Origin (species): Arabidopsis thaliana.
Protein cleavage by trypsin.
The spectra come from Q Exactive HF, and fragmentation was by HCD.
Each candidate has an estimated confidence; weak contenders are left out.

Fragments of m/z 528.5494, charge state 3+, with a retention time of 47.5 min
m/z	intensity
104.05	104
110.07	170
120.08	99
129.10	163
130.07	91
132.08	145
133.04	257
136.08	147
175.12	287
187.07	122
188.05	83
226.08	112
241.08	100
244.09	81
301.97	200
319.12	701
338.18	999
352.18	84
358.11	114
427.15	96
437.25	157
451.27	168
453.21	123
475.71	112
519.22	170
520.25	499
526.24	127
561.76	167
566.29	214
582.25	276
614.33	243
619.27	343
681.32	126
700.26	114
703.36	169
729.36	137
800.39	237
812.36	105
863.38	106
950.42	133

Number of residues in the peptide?
It has 12 residues.

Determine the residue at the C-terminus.
Arginine, R.

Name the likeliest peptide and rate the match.
C[Carbamidomethyl]WDATSC[Carbamidomethyl]HEVYR, almost certain

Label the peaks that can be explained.
338.18 is y2; 319.12 is a2; 619.27 is y10++; 175.12 is y1; 133.04 is a1; 566.29 is y4; 110.07 is immonium H; 703.36 is y5; 561.76 is y9++; 437.25 is y3; 136.08 is immonium Y; 950.42 is y7; 526.24 is y8++; 187.07 is internal-DA; 475.71 is y7++; 863.38 is y6; 352.18 is y5++